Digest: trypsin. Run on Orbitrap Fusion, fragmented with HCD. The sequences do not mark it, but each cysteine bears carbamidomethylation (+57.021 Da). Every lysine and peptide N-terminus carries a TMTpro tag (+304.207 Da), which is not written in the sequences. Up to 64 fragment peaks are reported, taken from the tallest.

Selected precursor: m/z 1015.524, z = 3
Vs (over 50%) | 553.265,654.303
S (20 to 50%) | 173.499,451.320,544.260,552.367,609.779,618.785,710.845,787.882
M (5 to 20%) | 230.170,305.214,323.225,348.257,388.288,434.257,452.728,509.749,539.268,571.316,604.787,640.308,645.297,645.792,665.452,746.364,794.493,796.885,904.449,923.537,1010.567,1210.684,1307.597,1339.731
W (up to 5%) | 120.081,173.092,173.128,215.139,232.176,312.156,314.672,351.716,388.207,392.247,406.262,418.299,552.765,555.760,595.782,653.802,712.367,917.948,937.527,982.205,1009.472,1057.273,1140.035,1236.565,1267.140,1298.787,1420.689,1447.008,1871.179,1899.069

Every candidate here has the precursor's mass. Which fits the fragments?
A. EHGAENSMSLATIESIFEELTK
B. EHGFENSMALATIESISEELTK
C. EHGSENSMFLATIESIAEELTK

Option: B; peptide: EHGFENSMALATIESISEELTK. Matched ions (b and y): 8 for A, 25 for B and 8 for C.

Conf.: 0.99
Matched peaks: 120.081 Imm-F; 173.092 internal-AT; 215.139 internal-TI; 305.214 tag ion; 314.672 b3²⁺; 388.207 b4²⁺; 406.262 a1; 434.257 b1; 451.320 y1; 452.728 b5²⁺; 509.749 b6²⁺; 544.260 b7-H2O²⁺; 552.367 y2; 553.265 b7²⁺; 571.316 b2; 609.779 b8-H2O²⁺; 618.785 b8²⁺; 645.297 b9-H2O²⁺; 645.792 b9-NH3²⁺; 654.303 b9²⁺; 665.452 y3; 710.845 b10²⁺; 746.364 b11²⁺; 787.882 b12-H2O²⁺; 794.493 y4; 796.885 b12²⁺; 904.449 b5; 917.948 b14²⁺; 923.537 y5; 1010.567 y6; 1210.684 y8; 1236.565 b8; 1307.597 b9; 1339.731 y9; 1420.689 b10